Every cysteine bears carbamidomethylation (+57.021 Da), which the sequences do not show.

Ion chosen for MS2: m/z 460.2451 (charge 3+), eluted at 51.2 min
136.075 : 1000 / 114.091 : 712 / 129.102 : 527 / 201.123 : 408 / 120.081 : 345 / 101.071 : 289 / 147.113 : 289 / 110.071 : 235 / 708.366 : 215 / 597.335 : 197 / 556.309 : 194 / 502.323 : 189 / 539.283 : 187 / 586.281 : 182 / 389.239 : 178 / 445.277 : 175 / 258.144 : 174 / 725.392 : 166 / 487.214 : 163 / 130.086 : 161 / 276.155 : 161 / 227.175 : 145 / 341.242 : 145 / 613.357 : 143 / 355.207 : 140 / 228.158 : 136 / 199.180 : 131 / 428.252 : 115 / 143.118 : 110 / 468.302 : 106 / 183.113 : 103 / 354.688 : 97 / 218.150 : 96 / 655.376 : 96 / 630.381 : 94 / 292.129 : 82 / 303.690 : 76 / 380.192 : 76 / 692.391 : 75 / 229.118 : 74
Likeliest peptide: NKDEVYQILEK - very strong
PTMs: none
Formula: C61H99N15O21
Theoretical neutral mass: 1377.7140 Da
Precursor mass error: -0.4 ppm
Explained intensity: 43%
Taxon: Homo sapiens
Order taken from the database: N1-E4
Peak annotations: immonium Q = 101.07 | y_1-H2O = 129.10 | y_1-NH3 = 130.09 | immonium Y = 136.08 | y_1 = 147.11 | y_2-H2O = 258.14 | y_2 = 276.16 | y_3 = 389.24 | b_4 = 487.21 | y_4 = 502.32 | b_5 = 586.28 | y_5-NH3 = 613.36 | y_5 = 630.38

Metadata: organism=Homo sapiens. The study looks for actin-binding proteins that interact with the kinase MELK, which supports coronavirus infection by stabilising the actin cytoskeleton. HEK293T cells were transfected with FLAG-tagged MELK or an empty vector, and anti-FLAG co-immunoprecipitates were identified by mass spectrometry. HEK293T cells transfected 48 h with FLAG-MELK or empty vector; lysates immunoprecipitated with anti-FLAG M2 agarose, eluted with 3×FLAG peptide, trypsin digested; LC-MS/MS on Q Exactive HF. Experimental condition: strain: HEK293T; material: cell lysate; extract: anti-FLAG immunoprecipitate, 3×FLAG peptide eluate; time: 48 h after transfection. Digest: trypsin. Peptides were fragmented with HCD and the spectra were recorded on Q Exactive HF.